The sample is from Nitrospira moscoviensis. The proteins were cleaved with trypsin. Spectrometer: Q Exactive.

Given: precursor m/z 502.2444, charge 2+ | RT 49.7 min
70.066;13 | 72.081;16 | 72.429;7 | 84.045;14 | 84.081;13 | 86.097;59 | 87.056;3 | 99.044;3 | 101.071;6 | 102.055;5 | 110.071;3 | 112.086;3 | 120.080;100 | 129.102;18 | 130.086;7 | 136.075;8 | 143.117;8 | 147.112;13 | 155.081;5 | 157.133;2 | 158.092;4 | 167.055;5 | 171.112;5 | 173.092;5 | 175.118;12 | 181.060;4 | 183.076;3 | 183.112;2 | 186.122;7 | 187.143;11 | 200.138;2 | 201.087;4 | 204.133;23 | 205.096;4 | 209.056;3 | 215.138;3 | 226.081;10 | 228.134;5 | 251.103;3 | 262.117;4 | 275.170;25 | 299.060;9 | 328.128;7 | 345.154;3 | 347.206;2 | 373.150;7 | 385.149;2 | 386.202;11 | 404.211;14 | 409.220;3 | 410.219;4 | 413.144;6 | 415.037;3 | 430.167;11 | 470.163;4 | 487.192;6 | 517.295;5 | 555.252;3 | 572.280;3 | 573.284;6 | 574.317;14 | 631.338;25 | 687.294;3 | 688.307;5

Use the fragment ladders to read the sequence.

From precursor m/z 502.2444 and charge 2+, the neutral mass comes to 1002.474 Da.

y-ion series, C-terminus onward, starting at 19.018 (water plus a proton):
y1 147.112: +128.094 = K
y2 204.133: +57.021 = G
y3 275.170: +71.037 = A
y4 404.211: +129.041 = E
y5 517.295: +113.084 = L/I
y6 574.317: +57.022 = G
y7 631.338: +57.021 = G
Gap between the last y ion and the whole peptide (MH+): 372.14 = maybe W + W

Take a proton (1.007) as the start and read the b series from the N-terminus:
b? 226.081: +225.074 = a gap of unknown composition
b? 373.150: +147.069 = F
b? 430.167: +57.017 = G
b? 487.192: +57.025 = G

That gives {225.074}FGGLEAGK; these steps do not settle the rest. Each L may be isoleucine.

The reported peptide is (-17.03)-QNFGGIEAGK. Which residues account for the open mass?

(-17.03)-QN accounts for the 225.074 gap (calc. 225.075).
The whole peptide comes to 1002.477 Da, against 1002.474 measured.

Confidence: 0.99
Peaks accounted for:
mz,ion
120.080,immonium F
86.097,immonium L/I
631.338,y7
275.170,y3
204.133,y2
129.102,y1-H2O
84.045,a1
404.211,y4
574.317,y6
84.081,immonium K-NH3
147.112,y1
430.167,b4
386.202,y4-H2O
226.081,b2
143.117,int. GI-CO
186.122,y2-H2O
373.150,b3
130.086,y1-NH3
487.192,b5
101.071,immonium Q
413.144,b4-NH3
171.112,int. GI
173.092,int. EA-CO
228.134,int. GGI
102.055,immonium E
517.295,y5
205.096,int. FG
470.163,b5-NH3
201.087,int. EA
262.117,int. NF
345.154,a3
87.056,immonium N
209.056,b2-NH3
183.076,int. EA-H2O